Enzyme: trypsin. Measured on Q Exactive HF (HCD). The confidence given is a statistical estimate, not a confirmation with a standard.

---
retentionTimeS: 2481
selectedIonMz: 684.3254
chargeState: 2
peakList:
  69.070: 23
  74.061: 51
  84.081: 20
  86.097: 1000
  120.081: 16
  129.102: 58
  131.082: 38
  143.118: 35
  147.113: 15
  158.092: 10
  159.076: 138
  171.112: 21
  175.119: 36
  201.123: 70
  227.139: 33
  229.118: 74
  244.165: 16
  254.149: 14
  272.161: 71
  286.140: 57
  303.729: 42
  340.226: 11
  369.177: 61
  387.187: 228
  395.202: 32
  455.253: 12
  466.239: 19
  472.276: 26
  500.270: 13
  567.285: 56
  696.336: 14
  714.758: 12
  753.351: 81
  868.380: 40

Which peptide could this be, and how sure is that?
TGIDIDGETAGYR, probability 99%

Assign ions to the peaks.
y1 at 175.12; y3 at 395.20; y4 at 466.24; y5 at 567.29; y6 at 696.34; y7 at 753.35; y8 at 868.38; b2 at 159.08; b3 at 272.16; b4 at 387.19; b5 at 500.27; y1-NH3 at 158.09; b3-H2O at 254.15; b4-H2O at 369.18; a1 at 74.06; a2 at 131.08; a3 at 244.17; a5 at 472.28; internal GI-CO at 143.12; internal GI at 171.11; internal ID-CO at 201.12; internal ID at 229.12; internal GID at 286.14; Imm-L/I at 86.10